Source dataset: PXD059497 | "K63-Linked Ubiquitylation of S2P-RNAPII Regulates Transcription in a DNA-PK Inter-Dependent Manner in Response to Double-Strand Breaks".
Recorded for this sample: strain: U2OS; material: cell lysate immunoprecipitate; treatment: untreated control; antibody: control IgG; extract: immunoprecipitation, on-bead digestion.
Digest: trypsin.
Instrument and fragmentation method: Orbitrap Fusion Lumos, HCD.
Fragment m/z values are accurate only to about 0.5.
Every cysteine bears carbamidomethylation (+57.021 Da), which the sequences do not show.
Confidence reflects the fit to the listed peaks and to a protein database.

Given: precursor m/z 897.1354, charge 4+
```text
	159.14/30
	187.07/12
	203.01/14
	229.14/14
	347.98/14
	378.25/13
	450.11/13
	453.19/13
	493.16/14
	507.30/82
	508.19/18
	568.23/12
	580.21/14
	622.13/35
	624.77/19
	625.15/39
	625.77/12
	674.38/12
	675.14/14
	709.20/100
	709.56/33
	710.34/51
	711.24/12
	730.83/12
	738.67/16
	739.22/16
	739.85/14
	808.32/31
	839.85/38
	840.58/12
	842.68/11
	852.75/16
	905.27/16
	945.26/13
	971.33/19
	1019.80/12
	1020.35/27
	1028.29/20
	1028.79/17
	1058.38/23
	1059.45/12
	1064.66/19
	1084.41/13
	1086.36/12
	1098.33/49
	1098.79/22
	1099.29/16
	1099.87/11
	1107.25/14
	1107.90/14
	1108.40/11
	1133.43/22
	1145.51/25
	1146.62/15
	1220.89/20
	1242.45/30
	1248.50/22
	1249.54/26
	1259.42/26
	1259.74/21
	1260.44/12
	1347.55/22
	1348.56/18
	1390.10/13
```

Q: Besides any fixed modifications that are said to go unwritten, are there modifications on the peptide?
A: No.

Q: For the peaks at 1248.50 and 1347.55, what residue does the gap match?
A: The peaks are 99.05 apart, matching valine (V) with residue mass 99.07.

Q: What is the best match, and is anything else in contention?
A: KRSSSEDDDLDVESDFDDASINSYSVSDGSTSR (near certain, 99%)

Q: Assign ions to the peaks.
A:
m/z 187.07: b3^2+
m/z 450.11: y4
m/z 453.19: b8^2+
m/z 507.30: y5
m/z 508.19: y5 iso1
m/z 622.13: y6
m/z 625.15: b11^2+
m/z 674.38: b12^2+
m/z 675.14: b6
m/z 709.20: y7
m/z 709.56: b19^3+
m/z 738.67: b13^2+ or b20^3+
m/z 808.32: y8
m/z 839.85: b15^2+
m/z 905.27: b8
m/z 971.33: b17^2+
m/z 1020.35: b9
m/z 1028.29: b18^2+
m/z 1058.38: y10
m/z 1059.45: y10 iso1
m/z 1098.33: b20-H2O^2+
m/z 1107.90: b20^2+
m/z 1133.43: b10
m/z 1145.51: y11
m/z 1146.62: y11 iso1
m/z 1220.89: b22^2+
m/z 1242.45: y12-NH3
m/z 1248.50: b11
m/z 1259.42: y12
m/z 1347.55: b12
m/z 1348.56: b12 iso1

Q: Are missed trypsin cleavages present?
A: Missed sites: 2, after K1 and R2.

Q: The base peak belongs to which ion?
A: The peak at m/z 709.20 belongs to y7, i.e. the last 7 residues (SDGSTSR), charge 1+.

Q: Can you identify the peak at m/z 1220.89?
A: m/z 1220.89, ion b22^2+, the first 22 residues (KRSSSEDDDLDVESDFDDASIN), charge 2+.